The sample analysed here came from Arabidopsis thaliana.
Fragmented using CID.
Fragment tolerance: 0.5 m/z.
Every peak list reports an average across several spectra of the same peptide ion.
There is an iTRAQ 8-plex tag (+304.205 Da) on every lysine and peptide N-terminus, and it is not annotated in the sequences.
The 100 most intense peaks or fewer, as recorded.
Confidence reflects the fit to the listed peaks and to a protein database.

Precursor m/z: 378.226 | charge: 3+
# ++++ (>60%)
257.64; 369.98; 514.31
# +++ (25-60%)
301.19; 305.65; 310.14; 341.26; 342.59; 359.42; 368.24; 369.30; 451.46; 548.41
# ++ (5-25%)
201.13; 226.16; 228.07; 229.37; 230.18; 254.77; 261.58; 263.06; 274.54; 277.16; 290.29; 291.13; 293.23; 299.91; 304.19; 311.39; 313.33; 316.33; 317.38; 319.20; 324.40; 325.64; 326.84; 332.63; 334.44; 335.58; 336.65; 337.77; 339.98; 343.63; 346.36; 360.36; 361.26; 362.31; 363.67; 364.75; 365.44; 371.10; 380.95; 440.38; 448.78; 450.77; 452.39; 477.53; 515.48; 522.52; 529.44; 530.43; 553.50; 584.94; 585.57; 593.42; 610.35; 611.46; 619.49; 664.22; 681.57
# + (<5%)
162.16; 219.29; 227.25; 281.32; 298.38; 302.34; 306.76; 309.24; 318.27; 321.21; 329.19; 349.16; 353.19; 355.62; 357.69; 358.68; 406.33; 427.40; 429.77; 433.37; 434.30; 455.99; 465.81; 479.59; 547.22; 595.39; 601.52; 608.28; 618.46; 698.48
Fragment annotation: 304.19 (y2 +ER) | 514.31 (y4 +PI) | 257.64 (y4²⁺) | 293.23 (y5²⁺ +A) | 548.41 (b3 +TAA) | 619.49 (b4 +A) | 310.14 (b4²⁺) | 515.48 (y4+i)
Top candidate: TAAAPIER, 95%
Molecular formula: C42[13C]7H85N14[15N]O15; Monoisotopic mass: 1131.6555 Da; Intensity explained: 24%; Bond coverage: 3 of 7; Residues whose order the peaks leave open: T1-A3, P5-I6, E7-R8